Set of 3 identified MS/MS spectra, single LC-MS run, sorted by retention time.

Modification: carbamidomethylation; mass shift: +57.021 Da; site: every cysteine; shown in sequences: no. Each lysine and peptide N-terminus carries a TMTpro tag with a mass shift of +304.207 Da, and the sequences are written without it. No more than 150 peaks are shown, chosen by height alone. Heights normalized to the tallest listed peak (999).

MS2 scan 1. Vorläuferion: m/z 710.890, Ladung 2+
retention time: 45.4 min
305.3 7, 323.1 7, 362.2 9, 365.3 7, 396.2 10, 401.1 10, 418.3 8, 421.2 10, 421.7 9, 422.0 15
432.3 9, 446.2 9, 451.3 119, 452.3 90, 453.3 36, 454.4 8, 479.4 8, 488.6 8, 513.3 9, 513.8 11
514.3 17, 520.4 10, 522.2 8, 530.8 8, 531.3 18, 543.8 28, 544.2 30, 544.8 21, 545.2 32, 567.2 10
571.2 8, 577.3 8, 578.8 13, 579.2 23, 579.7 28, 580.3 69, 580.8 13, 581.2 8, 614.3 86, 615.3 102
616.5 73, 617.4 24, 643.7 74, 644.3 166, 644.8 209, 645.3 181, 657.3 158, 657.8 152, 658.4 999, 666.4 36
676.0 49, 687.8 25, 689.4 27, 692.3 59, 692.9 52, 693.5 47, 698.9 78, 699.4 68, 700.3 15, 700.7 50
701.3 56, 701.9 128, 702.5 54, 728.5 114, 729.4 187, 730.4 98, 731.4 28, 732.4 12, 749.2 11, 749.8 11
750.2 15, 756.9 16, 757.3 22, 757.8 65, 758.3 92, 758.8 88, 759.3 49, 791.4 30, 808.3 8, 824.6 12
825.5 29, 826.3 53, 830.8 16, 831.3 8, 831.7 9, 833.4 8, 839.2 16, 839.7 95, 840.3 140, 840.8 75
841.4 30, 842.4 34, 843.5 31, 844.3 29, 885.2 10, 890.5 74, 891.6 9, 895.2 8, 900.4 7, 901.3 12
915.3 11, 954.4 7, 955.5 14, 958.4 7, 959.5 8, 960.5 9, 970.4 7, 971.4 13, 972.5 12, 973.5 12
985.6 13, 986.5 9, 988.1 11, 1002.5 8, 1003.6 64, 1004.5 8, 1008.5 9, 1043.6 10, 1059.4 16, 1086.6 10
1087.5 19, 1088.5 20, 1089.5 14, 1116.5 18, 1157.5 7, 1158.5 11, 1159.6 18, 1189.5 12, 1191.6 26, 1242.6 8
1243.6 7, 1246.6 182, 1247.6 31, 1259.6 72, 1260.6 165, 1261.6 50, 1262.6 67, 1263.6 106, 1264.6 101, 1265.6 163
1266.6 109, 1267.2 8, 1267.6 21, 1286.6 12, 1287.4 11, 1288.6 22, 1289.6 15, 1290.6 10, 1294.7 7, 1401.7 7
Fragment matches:
545.2 → b(4)-H2O
692.3 → b(5)
701.9 → precursor-H2O 2+
729.4 → y(6)
730.4 → y(6) isotope
791.4 → b(6)
840.3 → y(7)-H2O
890.5 → b(7)
891.6 → b(7) isotope
1003.6 → b(8)
1004.5 → b(8) isotope
1246.6 → b(10)
1247.6 → b(10) isotope
Rank 1: GGSGEVVIQDR
How sure: 0.90
Explained intensity: 15%; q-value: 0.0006; Protein: FHA domain-containing protein (KY5_2406c, A0A291Q7L5); Position in protein: 101-111

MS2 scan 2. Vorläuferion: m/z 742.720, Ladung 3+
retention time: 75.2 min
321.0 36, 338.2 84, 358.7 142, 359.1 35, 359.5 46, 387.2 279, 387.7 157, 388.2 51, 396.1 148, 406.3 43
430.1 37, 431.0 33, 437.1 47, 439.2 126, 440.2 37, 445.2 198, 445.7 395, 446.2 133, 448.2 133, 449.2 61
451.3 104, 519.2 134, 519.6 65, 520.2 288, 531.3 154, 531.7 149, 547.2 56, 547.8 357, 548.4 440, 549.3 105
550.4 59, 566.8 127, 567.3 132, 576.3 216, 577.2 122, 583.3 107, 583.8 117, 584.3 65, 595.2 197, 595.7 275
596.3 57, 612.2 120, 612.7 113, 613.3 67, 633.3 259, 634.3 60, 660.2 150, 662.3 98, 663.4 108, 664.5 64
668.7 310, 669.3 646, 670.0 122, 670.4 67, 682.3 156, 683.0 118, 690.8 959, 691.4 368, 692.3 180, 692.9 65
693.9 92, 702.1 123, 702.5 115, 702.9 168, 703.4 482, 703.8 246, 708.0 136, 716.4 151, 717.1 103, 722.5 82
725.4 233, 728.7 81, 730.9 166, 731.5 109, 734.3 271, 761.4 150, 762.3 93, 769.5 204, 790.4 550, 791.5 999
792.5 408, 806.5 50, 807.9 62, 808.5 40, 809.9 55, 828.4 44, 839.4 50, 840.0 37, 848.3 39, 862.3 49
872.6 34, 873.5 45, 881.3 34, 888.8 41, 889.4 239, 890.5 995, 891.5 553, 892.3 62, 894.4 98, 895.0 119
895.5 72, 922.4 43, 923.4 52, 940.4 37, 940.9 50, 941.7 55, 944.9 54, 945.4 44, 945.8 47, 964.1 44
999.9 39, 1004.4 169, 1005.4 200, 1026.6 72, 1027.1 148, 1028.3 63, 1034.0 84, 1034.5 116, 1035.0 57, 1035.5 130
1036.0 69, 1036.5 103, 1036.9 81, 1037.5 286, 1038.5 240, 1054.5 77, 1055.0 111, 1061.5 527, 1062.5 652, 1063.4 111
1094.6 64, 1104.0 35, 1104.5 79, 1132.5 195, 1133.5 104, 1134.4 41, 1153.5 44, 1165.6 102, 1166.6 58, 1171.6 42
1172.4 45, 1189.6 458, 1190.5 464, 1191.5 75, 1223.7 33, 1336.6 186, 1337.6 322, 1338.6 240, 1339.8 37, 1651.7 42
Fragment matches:
338.2 → y(2)
406.3 → b(1)
439.2 → y(3)
440.2 → y(3) isotope
445.2 → y(7) 2+
520.2 → b(2)
531.3 → y(9) 2+
547.8 → b(8) 2+
566.8 → y(10) 2+
576.3 → y(4)
583.8 → b(9) 2+
595.2 → y(11) 2+
633.3 → b(3)
634.3 → b(3) isotope
668.7 → y(12) 2+
691.4 → y(5)
692.3 → y(5) isotope
716.4 → b(4)-H2O
734.3 → b(4)
790.4 → y(6)
791.5 → b(5)
792.5 → b(5) isotope
873.5 → b(6)-NH3
889.4 → y(7)
890.5 → b(6)
891.5 → b(6) isotope
894.4 → b(15) 2+
944.9 → b(16) 2+
1004.4 → y(8)
1026.6 → b(17) 2+
1037.5 → b(7)
1038.5 → b(7) isotope
1061.5 → y(9)
1094.6 → b(8)
1132.5 → y(10)
1133.5 → y(10) isotope
1165.6 → b(9)
1166.6 → b(9) isotope
1189.6 → y(11)
1336.6 → y(12)
1337.6 → b(11)
1338.6 → b(11) isotope
Rank 1: TNLTGVFGAGDVVDHTYR
How sure: 0.99
Explained intensity: 44%; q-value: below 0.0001

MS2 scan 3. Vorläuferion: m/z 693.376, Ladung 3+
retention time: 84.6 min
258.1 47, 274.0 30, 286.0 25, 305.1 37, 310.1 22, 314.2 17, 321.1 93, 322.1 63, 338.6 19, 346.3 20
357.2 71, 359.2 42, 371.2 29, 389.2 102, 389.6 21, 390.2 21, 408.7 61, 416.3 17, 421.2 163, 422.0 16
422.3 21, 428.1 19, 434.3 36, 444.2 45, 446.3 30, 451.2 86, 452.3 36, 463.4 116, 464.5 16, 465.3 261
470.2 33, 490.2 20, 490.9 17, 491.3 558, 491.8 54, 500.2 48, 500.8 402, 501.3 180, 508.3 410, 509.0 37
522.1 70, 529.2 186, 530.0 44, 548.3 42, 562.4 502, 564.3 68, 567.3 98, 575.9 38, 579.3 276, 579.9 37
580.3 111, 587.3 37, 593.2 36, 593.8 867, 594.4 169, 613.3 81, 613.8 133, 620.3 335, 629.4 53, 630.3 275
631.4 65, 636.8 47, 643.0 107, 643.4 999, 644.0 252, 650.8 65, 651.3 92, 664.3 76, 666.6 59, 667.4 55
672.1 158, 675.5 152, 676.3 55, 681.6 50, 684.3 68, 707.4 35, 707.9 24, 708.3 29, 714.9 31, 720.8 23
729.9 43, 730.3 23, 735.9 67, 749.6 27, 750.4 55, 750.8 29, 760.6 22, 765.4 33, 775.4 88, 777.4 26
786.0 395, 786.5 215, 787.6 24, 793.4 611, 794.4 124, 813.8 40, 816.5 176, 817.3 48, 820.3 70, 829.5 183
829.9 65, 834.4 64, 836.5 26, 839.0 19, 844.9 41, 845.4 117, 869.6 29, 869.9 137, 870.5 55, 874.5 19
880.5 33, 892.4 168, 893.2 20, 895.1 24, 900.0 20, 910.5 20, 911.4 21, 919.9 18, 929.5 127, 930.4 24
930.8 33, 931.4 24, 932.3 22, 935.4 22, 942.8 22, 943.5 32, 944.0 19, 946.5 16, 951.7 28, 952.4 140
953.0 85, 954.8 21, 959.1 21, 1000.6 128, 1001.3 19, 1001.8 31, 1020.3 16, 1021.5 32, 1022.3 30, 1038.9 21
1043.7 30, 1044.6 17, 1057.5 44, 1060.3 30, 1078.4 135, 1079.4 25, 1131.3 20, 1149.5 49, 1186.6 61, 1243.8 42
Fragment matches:
421.2 → y(3)
422.0 → y(3) isotope
434.3 → b(1)
465.3 → b(6) 2+
490.2 → y(4)-H2O
491.3 → y(4)-NH3
500.8 → b(7) 2+
508.3 → y(4)
529.2 → b(8) 2+
579.3 → y(5)
593.8 → b(9) 2+
620.3 → b(3)
643.4 → b(10) 2+
729.9 → y(14) 2+
775.4 → y(7)-H2O
786.0 → b(13) 2+
793.4 → y(7)
794.4 → y(7) isotope
816.5 → b(5)
829.5 → b(14) 2+
892.4 → y(8)
929.5 → b(6)
930.4 → b(6) isotope
952.4 → b(16) 2+
1000.6 → b(7)
1021.5 → y(9)
1078.4 → y(10)
1079.4 → y(10) isotope
1149.5 → y(11)
1186.6 → b(9)
Rank 1: ESVPVLAGEVVDASVM(ox)R
How sure: 0.99
Explained intensity: 51%; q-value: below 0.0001; Protein: Isocitrate dehydrogenase [NADP] (KY5_1371c, A0A291Q3V9); Position in protein: 212-228

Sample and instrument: The sample was prepared from Streptomyces formicae. The sample was digested using trypsin. Spectra were acquired by CID fragmentation; the instrument was Orbitrap Eclipse. Fragments were measured at unit resolution, so match them within 0.5 m/z.